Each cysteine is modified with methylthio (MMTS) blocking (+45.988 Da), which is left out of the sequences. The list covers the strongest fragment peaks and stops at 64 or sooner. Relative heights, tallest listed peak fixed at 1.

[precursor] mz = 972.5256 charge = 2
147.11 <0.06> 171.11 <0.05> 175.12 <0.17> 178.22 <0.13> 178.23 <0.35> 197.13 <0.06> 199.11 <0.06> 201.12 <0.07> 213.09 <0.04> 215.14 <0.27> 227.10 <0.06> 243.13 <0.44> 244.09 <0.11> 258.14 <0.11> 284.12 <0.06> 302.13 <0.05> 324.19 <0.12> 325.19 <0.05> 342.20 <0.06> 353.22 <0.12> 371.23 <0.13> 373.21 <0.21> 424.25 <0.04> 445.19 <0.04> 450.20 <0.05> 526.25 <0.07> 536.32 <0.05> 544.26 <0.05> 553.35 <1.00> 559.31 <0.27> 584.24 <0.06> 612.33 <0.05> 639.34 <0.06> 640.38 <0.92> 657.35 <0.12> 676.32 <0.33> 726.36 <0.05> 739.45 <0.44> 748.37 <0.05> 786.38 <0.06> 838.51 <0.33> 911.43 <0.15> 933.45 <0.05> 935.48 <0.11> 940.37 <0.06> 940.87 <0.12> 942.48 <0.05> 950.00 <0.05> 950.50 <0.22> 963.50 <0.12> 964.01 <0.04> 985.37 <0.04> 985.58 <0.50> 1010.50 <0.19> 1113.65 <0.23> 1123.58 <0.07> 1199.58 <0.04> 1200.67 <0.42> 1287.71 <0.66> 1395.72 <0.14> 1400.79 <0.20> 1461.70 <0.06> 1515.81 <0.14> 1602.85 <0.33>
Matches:
1. ELVSDLSSQFVVSPPALR [moderate, 75%]
2. ELVSDISSQFVVSPPALR [very low, 25%]
Neutral mass: 1943.037 Da
Assignments, assuming the first: 553.35 (y5), 640.38 (y6), 1287.71 (y12), 985.58 (y9), 243.13 (b2), 739.45 (y7), 1200.67 (y11), 1602.85 (y15), 838.51 (y8), 215.14 (a2), 1113.65 (y10), 1400.79 (y13), 175.12 (y1), 1515.81 (y14), 657.35 (b6), 324.19 (b3-H2O), 201.12 (internal LS), 526.25 (b5-H2O), 284.12 (internal VSD-H2O), 342.20 (b3), 639.34 (b6-H2O), 544.26 (b5), 450.20 (internal SSQF), 536.32 (y5-NH3), 726.36 (b7-H2O), 302.13 (internal VSD), 964.01 (precursor-NH3++)

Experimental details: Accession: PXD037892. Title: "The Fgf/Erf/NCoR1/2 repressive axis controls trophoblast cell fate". The analysed material came from Mus musculus. Recorded for this sample: strain: TSGFP trophoblast stem cell line; material: trophoblast stem cells; genotype: Tbl1x-3xFlag overexpression; treatment: PD0325901; dose: 3 µM; extract: anti-FLAG co-immunoprecipitation of nuclear extract, on-bead digest; method: Orbitrap Fusion Lumos. Digestion: trypsin. Fragment ions were generated by HCD.